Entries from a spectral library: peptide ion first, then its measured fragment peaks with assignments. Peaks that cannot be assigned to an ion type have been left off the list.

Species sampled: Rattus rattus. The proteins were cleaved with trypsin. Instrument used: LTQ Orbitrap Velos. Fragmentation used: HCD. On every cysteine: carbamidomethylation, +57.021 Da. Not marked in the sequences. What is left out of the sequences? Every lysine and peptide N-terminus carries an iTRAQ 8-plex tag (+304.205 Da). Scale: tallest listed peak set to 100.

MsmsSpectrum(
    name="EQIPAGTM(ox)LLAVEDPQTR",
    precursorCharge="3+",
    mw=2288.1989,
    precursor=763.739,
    peaks=[(101.07, 4, "imm. Q"), (102.05, 4, "imm. E"), (141.10, 8, "internal-PA-28"), (158.09, 8, "y1-17"), (169.10, 5, "internal-PA"), (175.12, 25, "y1"), (185.09, 4, "internal-DP-28"), (213.09, 5, "internal-DP"), (226.12, 18, "internal-PQ"), (258.16, 8, "y2-18"), (276.17, 3, "y2"), (305.21, 8, "cleaved tag"), (309.16, 28, "internal-PQT-18"), (327.17, 10, "internal-PQT"), (434.25, 21, "b1"), (474.20, 4, "internal-PAGTM(ox)"), (483.27, 11, "y4-18"), (484.25, 9, "y4-17"), (501.28, 100, "y4"), (534.31, 6, "a2"), (562.31, 49, "b2"), (647.40, 12, "a3"), (675.39, 71, "b3"), (745.36, 5, "y6"), (843.49, 6, "b5"), (900.51, 6, "b6"), (915.45, 9, "y8"), (983.55, 12, "b7-18"), (1028.54, 4, "y9")]
)
ID confidence: 0.99

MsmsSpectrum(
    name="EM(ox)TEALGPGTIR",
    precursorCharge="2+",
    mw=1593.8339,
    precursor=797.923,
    peaks=[(102.06, 12, "imm. E"), (112.09, 11, "imm. R-17"), (158.09, 28, "y1-17"), (175.12, 100, "y1"), (212.10, 28, "internal-GPG"), (238.12, 46, "internal-PGT-18"), (256.13, 49, "internal-PGT"), (271.18, 20, "y2-17"), (288.20, 22, "y2"), (302.13, 13, "internal-TEA"), (313.15, 17, "internal-GPGT"), (406.26, 12, "a1"), (434.25, 61, "b1"), (517.29, 14, "b2-64"), (526.30, 24, "y5-17"), (543.32, 19, "y5"), (583.32, 30, "y6-17"), (600.35, 25, "y6"), (747.38, 22, "b4-64"), (784.47, 17, "y8"), (818.42, 10, "b5-64"), (913.51, 32, "y9")]
)
ID confidence: 0.99